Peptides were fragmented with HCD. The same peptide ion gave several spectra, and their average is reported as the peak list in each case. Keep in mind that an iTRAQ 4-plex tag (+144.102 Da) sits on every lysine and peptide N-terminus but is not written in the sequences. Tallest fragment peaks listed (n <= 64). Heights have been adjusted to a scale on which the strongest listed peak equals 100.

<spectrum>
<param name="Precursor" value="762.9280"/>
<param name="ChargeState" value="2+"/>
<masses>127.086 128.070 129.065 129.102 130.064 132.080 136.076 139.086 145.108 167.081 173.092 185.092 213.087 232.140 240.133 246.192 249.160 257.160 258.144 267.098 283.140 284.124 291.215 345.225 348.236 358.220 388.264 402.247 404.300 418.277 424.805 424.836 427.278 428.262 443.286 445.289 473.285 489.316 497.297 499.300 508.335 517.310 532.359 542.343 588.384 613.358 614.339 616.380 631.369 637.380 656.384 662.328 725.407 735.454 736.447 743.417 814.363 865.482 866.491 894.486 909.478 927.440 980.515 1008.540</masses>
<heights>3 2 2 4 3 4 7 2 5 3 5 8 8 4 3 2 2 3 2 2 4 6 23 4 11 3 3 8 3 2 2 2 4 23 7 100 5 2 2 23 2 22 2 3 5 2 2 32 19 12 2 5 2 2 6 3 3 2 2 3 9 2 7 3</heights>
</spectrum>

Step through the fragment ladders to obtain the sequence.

The 2+ precursor at m/z 762.9280 corresponds to a neutral mass of 1523.841 Da.

y-ion series, C-terminus onward, starting at 19.018 (water plus a proton):
y1 291.215: +272.197 = K(+144.10)
y2 348.236: +57.021 = G
y3 445.289: +97.053 = P
y4 631.369: +186.080 = W
y6 909.478: +278.109 = a gap consistent with D + Y, or F + M
y7 1008.540: +99.062 = V
Final y -> MH+: 516.31 = a gap that this step does not resolve

b ions read from the N-terminal end; the starting point is a proton (1.007):
b1 232.140: +231.133 = S with the terminal +144.10
b2 345.225: +113.085 = L/I
b4 517.310: +172.085 = a gap consistent with A + T
b5 616.380: +99.070 = V
b7 894.486: +278.106 = a gap consistent with D + Y, or F + M

Result: SL[172.085]V[278.106]WPGK, incomplete where a mass is shown. L = Leu or Ile.

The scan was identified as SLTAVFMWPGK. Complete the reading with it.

172.085: TA, 172.085 by calculation
278.106: FM, 278.109 by calculation
Whole peptide: calculated 1523.841 Da, measured 1523.841.

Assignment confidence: firm, 99%
Ions assigned: 445.29 (y3), 616.38 (b5), 428.26 (b3-H2O), 291.22 (y1), 499.30 (b4-H2O), 517.31 (b4), 631.37 (y4), 348.24 (y2), 909.48 (y6), 145.11 (cleaved tag), 173.09 (int TA), 588.38 (a5), 345.23 (b2), 232.14 (b1), 427.28 (y3-H2O), 894.49 (b7), 1008.54 (y7), 614.34 (y4-NH3), 866.49 (a7), 489.32 (a4), 418.28 (a3), 613.36 (y4-H2O)